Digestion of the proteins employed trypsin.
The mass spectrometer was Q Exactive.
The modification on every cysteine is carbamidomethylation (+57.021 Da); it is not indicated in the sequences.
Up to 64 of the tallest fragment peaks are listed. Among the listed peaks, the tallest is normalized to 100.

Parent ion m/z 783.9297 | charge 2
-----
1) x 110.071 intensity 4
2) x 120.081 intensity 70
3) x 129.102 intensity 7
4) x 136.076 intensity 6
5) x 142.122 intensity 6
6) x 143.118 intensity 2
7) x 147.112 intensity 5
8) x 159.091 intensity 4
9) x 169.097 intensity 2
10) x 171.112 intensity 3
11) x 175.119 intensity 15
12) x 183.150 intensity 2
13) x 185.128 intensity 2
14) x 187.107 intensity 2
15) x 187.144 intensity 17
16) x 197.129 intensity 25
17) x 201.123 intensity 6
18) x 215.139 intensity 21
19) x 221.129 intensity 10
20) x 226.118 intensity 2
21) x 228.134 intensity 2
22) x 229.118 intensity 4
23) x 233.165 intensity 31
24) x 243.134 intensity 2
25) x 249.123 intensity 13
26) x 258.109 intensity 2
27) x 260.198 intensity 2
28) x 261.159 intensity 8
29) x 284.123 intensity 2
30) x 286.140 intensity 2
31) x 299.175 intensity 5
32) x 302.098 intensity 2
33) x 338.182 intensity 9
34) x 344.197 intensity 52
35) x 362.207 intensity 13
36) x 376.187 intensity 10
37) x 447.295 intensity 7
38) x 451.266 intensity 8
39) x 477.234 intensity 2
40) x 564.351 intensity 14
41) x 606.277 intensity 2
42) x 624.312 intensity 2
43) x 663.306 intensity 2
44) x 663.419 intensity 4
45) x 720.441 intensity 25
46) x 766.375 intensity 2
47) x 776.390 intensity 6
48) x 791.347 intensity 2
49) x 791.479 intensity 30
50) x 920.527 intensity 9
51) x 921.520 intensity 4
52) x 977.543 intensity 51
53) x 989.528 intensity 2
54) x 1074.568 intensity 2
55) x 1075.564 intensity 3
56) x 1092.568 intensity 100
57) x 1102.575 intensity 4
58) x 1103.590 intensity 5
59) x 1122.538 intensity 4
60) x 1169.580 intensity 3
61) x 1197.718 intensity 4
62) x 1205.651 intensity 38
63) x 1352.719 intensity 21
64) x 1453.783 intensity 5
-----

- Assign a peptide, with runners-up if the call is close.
  1) ITFIDGEAGVLLYR	99%

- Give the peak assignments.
  imm(F) = 120.081, imm(Y) = 136.076, y1 = 175.119, a2 = 187.144, b2-H2O = 197.129, internal ID-CO = 201.123, b2 = 215.139, internal TF-CO = 221.129, internal AGV = 228.134, internal ID = 229.118, internal FI-CO = 233.165, internal TF = 249.123, internal GEA = 258.109, internal FI = 261.159, internal IDG = 286.140, internal DGE = 302.098, y2 = 338.182, b3-H2O = 344.197, b3 = 362.207, internal FID = 376.187, y3 = 451.266, internal TFID = 477.234, y4 = 564.351, y5 = 663.419, y6 = 720.441, b7 = 776.390, y7 = 791.479, y8 = 920.527, y9 = 977.543, y10-H2O = 1074.568, y10 = 1092.568, y11 = 1205.651, y12 = 1352.719

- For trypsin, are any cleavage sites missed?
  Zero.

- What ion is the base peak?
  Ion y10 is the peak at m/z 1092.568: the last 10 residues (DGEAGVLLYR), charge 1+.

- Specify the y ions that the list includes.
  y1, y2, y3, y4, y5, y6, y7, y8, y9, y10, y11 and y12.

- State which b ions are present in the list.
  b2, b3 and b7.